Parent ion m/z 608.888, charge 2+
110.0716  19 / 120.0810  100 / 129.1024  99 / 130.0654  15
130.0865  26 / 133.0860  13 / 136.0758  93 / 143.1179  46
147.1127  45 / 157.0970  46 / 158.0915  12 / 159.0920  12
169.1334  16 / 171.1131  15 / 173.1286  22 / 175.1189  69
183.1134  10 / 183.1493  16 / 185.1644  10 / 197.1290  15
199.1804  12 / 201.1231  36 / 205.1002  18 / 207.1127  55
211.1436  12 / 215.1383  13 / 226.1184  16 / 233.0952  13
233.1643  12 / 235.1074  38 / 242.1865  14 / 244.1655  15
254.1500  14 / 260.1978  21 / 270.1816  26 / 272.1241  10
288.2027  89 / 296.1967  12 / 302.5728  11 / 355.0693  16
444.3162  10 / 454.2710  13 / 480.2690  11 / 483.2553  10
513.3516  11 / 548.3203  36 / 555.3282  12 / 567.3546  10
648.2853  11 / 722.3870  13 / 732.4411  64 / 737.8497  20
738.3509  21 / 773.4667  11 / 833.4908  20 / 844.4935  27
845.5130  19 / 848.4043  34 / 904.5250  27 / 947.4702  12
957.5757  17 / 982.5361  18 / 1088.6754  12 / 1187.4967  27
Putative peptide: KGLDLFVALLK, firm
Mods: none
Molecular formula: C59H101N13O14
Cleavages seen: 5 of 10
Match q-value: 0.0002
Species: Tenebrio molitor
Observed mass: 1215.761 Da
Residues whose order the peaks leave open: G2-V7
Marked peaks:
- immonium F, 120.08
- y1-H2O, 129.10
- y1-NH3, 130.09
- y1, 147.11
- y2-H2O, 242.19
- y2, 260.20
- y4, 444.32
- b7, 773.47
- b8, 844.49
- b9, 957.58
- y10, 1088.68

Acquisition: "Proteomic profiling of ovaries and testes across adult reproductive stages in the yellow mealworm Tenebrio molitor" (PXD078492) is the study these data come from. The sample analysed here came from Tenebrio molitor. Sample conditions: material: ovary; time: 1 days post-eclosion. Cleaved with trypsin. Tandem mass spectra were obtained on Q Exactive HF by means of HCD fragmentation.